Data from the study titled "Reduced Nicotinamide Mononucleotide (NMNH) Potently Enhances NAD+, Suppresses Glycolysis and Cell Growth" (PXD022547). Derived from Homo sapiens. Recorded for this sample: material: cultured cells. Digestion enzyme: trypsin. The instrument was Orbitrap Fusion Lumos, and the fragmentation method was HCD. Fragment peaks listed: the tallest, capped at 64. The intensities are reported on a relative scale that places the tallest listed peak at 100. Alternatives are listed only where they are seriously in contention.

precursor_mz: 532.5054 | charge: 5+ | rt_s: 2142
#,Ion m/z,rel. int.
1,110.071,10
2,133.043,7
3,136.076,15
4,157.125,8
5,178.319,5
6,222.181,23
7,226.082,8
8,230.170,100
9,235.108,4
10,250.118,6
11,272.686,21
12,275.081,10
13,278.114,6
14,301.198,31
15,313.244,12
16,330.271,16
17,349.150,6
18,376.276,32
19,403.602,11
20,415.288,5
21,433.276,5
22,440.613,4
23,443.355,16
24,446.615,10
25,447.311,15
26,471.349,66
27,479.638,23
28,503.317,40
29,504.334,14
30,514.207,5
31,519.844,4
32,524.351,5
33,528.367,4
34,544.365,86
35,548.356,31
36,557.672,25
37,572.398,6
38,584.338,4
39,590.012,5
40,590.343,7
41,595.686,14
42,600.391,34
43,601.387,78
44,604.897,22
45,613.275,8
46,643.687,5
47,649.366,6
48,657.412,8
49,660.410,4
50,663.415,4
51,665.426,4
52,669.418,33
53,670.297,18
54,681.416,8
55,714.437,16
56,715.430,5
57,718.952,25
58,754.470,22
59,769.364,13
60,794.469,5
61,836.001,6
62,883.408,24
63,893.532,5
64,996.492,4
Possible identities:
  K[TMT6plex]LENC[Carbamidomethyl]NYAVELGK[TMT6plex]HPAK[TMT6plex], almost certain
Chemical formula: C110[13C]12H199N28[15N]3O32S; Calculated monoisotopic mass: 2657.4932 Da; Share of listed intensity explained: 71%; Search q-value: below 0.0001; Organism: Homo sapiens; Measured neutral mass: 2657.491 Da
Explained peaks:
376.276 y1
447.311 y2
544.365 y3
272.686 y3(2+)
519.844 y5(2+)
548.356 y6(2+)
604.897 y7(2+)
403.602 y7(3+)
669.418 y8(2+)
446.615 y8(3+)
718.952 y9(2+)
479.638 y9(3+)
754.470 y10(2+)
503.317 y10(3+)
836.001 y11(2+)
557.672 y11(3+)
595.686 y12(3+)
471.349 b2
600.391 b3
714.437 b4
663.415 y4-H2O
660.410 y8-H2O(2+)
330.271 a1
443.355 a2
572.398 a3
235.108 YA internal
250.118 NY-CO internal
275.081 NC[Carbamidomethyl] internal
278.114 NY internal
349.150 NYA internal
415.288 GK[TMT6plex] internal
528.367 LGK[TMT6plex] internal
657.412 ELGK[TMT6plex] internal
665.426 LGK[TMT6plex]H internal
110.071 immonium H
133.043 immonium C(cam)
136.076 immonium Y
230.170 intact tag